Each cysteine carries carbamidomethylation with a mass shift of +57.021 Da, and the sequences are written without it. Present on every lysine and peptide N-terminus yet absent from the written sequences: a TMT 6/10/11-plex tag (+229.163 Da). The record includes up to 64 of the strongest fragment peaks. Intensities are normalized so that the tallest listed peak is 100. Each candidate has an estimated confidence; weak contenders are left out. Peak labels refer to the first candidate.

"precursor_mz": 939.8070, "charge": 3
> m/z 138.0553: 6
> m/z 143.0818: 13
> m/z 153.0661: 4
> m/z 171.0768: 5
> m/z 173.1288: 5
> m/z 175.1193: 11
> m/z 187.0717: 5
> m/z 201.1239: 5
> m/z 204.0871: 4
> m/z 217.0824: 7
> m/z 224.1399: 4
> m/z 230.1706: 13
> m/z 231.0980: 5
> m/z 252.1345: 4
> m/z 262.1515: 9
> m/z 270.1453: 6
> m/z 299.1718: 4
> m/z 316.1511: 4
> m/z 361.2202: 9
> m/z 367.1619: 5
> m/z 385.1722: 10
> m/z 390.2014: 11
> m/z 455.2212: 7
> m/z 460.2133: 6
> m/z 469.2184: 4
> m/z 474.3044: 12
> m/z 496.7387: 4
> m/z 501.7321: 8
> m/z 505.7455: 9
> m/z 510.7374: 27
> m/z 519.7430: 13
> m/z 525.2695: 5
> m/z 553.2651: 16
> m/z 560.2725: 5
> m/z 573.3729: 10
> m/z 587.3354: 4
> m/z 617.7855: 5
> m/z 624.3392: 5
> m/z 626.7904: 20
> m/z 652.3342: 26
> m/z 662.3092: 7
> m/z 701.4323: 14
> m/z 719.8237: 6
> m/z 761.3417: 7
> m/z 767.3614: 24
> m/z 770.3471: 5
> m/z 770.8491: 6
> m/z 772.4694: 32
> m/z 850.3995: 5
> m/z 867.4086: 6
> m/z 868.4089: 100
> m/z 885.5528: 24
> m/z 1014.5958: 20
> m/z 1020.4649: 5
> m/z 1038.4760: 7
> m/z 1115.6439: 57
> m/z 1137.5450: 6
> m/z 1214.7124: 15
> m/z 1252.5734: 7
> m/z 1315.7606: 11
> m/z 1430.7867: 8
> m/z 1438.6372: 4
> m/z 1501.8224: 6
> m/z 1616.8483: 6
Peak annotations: 175.1193 (y1 +R), 262.1515 (y2 +S), 361.2202 (y3 +V), 474.3044 (y4 +I), 573.3729 (y5 +V), 701.4323 (y6 +Q), 772.4694 (y7 +A), 885.5528 (y8 +L), 1014.5958 (y9 +E), 1115.6439 (y10 +T), 1214.7124 (y11 +V), 1315.7606 (y12 +T), 1430.7867 (y13 +D), 1501.8224 (y14 +A), 1616.8483 (y15 +D), 390.2014 (b1 +C), 553.2651 (b2 +Y), 652.3342 (b3 +V), 767.3614 (b4 +D), 850.3995 (b5-64), 1038.4760 (b7-64), 1137.5450 (b8-64), 1252.5734 (b9-64), 1438.6372 (b11-64), 525.2695 (a2), 624.3392 (a3), 173.1288 (int(TV-28)), 187.0717 (int(DA)), 201.1239 (int(TV)), 217.0824 (int(DT)), 231.0980 (int(TE)), 299.1718 (int(AQV)), 316.1511 (int(TVD)), 230.1706 (tag ion)
Putative IDs: {"CYVDM(+15.99)STVDADTVTELAQVIVSR": "highly likely, 90%"}
Molecular formula: C116[13C]4H198N29[15N]O43S2; Error: +7.7 ppm; Explained intensity: 56%; Taxon: Homo sapiens; Residues whose order the peaks leave open: M5-V8

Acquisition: Organism: Homo sapiens. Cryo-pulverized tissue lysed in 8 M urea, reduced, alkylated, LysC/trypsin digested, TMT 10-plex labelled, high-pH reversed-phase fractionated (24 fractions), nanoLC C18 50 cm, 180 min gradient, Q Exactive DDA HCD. Sample conditions: material: lung tissue; clinical group: never-smoker lung adenocarcinoma without EGFR or ALK alteration; extract: tryptic peptides, high-pH reversed-phase fraction, global proteome; fraction: 13. Proteins were cut into peptides with trypsin. Acquisition: HCD on Q Exactive.